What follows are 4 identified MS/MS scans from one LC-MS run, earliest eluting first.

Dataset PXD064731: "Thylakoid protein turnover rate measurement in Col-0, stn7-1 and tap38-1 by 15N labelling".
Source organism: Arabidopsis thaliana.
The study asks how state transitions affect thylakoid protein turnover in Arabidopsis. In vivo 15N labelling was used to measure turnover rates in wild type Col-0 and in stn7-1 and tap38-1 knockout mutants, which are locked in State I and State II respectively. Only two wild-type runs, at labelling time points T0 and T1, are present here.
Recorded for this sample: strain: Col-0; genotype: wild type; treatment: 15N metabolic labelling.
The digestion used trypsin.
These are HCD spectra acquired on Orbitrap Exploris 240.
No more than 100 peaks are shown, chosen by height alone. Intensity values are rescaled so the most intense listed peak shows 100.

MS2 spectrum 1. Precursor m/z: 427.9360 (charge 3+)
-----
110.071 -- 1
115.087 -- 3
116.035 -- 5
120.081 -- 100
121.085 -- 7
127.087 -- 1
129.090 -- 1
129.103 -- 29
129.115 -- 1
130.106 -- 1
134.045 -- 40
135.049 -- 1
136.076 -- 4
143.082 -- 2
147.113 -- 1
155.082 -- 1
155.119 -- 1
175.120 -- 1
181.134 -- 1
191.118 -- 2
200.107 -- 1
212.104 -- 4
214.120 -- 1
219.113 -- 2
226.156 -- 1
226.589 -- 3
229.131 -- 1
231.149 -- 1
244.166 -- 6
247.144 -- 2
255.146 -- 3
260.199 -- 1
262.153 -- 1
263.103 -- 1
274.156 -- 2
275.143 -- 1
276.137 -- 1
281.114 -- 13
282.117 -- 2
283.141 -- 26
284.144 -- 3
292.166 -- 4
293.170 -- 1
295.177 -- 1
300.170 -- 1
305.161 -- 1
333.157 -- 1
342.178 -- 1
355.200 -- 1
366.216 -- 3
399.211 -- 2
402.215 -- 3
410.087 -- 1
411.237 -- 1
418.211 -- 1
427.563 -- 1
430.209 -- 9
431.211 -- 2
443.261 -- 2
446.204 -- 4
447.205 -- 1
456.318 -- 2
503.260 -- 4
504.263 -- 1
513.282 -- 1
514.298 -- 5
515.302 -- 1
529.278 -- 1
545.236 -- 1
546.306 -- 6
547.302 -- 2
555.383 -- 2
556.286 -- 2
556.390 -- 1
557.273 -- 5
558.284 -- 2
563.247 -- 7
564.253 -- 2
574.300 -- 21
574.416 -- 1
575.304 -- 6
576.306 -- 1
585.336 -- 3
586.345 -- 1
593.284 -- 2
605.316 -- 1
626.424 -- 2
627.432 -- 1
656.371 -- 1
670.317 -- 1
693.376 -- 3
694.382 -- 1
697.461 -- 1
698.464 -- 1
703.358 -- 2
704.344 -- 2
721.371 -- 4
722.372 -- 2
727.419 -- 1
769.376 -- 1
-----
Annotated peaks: y1-H2O (129.103); y1-H2O isotope (130.106); y1 (147.113); y2-H2O (226.156); y2 (244.166); y3-NH3 (355.200); y4 (443.261); b4 (456.318); y5 (514.298); y5 isotope (515.302); b5 (555.383); b5 isotope (556.390); y6 (585.336); y6 isotope (586.345); b6 (626.424); b6 isotope (627.432); y7 (656.371); b7 (697.461); b7 isotope (698.464)
Candidate: KTLIVAAAAAQPK - 90%
Modifications: none; Cleavages seen: 8 of 12

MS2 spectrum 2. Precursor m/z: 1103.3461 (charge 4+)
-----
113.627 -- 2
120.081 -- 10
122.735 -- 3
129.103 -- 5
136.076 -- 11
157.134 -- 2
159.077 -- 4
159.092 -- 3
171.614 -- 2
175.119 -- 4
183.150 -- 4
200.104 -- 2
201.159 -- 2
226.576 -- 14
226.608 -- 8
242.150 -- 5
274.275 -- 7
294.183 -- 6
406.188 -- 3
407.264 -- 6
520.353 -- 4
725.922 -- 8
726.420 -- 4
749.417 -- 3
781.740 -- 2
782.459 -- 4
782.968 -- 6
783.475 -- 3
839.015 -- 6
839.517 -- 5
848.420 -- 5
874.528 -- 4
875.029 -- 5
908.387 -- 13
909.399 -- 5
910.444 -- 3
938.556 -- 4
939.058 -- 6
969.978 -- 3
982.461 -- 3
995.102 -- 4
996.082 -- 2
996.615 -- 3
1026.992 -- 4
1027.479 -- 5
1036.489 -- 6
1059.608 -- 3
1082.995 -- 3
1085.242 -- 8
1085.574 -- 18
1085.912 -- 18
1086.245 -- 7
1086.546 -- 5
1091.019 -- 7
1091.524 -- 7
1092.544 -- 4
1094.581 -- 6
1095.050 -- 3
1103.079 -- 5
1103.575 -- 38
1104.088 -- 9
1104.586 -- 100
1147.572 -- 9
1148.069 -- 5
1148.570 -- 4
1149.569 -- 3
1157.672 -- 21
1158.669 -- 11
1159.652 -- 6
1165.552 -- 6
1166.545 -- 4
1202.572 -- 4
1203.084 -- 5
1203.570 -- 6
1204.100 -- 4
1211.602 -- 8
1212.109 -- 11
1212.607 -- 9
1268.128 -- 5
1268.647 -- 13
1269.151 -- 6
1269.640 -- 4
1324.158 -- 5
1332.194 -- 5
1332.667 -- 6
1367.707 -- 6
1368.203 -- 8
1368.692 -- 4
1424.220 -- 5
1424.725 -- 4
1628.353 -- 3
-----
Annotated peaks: Imm-F (120.081); b2 2+ (129.103); Imm-Y (136.076); y1 (175.119); internal-AQ (200.104); internal-QL (242.150); internal-VPP (294.183); y3 (406.188); internal-PPVIL (520.353); b13 2+ (725.922); b13 2+ isotope (726.420); b14 2+ (782.459); b15 2+ (839.015); b15 2+ isotope (839.517); y14 2+ (848.420); b16 2+ (874.528); b16 2+ isotope (875.029); y7 (908.387); b17 2+ (938.556); b17 2+ isotope (939.058); b18 2+ (995.102); y17 2+ (1026.992); y8 (1036.489); y28 3+ (1085.242); y28 3+ isotope (1085.574); y28 3+ 2nd isotope (1085.912); y28 3+ 3rd isotope (1086.245); y18 2+ (1091.019); y18 2+ isotope (1091.524); y19 2+ (1147.572); y19 2+ isotope (1148.069); y19 2+ 2nd isotope (1148.570); b10 (1157.672); b10 isotope (1158.669); y9 (1165.552); y20-H2O 2+ (1202.572); y20 2+ (1211.602); y20 2+ isotope (1212.109); y20 2+ 2nd isotope (1212.607); y21 2+ (1268.128); y23 2+ (1367.707); y23 2+ isotope (1368.203); y24 2+ (1424.220); y24 2+ isotope (1424.725)
Candidate: KKLDPLEAYVPPVILAQLQIQDLEGFLNVEKPEFEAC[Carbamidomethyl]R - 90%
Modifications: carbamidomethylation on C37; Cleavages seen: 17 of 37

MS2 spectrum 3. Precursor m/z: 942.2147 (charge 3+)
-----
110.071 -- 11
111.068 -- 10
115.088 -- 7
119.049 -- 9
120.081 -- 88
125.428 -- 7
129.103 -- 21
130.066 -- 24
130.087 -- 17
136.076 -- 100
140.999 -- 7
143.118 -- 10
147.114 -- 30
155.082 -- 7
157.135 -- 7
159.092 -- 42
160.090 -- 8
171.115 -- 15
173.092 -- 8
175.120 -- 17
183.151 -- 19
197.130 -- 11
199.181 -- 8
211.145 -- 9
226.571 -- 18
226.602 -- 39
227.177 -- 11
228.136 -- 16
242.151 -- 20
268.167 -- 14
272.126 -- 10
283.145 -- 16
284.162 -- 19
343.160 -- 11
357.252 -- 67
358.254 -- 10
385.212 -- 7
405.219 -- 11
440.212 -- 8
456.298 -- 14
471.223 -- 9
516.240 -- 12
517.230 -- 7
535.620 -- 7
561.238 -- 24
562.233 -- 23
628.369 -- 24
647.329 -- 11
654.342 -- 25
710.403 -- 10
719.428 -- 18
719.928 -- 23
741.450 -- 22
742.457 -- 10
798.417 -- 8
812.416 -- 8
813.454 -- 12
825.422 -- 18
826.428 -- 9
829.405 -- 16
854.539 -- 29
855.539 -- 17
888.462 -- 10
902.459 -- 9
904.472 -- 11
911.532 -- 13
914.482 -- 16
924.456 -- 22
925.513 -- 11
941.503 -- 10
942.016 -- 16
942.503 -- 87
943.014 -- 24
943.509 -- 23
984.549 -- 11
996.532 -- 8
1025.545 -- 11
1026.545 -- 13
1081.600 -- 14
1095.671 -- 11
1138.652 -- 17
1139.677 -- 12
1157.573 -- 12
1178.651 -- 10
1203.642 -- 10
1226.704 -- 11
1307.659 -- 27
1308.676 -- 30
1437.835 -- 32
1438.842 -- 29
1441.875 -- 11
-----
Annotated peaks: y1-H2O (129.103); y1-NH3 (130.087); Imm-Y (136.076); y1 (147.114); internal-DGV (272.126); b3-H2O (284.162); internal-PTSG (343.160); y3 (357.252); y3 isotope (358.254); internal-LDGV (385.212); internal-PTSGQ (471.223); b6 (628.369); y14 2+ (719.428); y14 2+ isotope (719.928); b7 (741.450); b7 isotope (742.457); b8 (854.539); b8 isotope (855.539); y14 (1437.835); y14 isotope (1438.842)
Candidate: STLVNLLLQLYEPTSGQILLDGVPLK - 90%
Modifications: none; Cleavages seen: 6 of 25

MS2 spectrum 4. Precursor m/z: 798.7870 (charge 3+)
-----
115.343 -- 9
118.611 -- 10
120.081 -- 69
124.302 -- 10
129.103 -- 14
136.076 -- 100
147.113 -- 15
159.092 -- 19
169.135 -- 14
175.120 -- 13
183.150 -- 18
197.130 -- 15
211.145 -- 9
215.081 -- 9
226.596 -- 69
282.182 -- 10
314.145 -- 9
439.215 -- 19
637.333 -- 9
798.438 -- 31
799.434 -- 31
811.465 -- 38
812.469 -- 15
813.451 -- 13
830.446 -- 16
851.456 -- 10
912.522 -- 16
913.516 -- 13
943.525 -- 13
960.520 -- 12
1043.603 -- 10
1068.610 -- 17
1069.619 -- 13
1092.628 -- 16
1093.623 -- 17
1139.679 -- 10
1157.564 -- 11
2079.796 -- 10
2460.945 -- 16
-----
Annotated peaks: Imm-F (120.081); y1-H2O (129.103); Imm-Y (136.076); y1 (147.113); Imm-W (159.092); a2 (183.150); y3 2+ (197.130); b2 (211.145); internal-PLA (282.182); b7 (811.465); b7 isotope (812.469); y8 (912.522); y10 (1068.610); y10 isotope (1069.619); b10 (1092.628); b10 isotope (1093.623)
Candidate: LPWMLAVPLAYAGVTFVTAFVK - 90%
Modifications: none; Cleavages seen: 7 of 21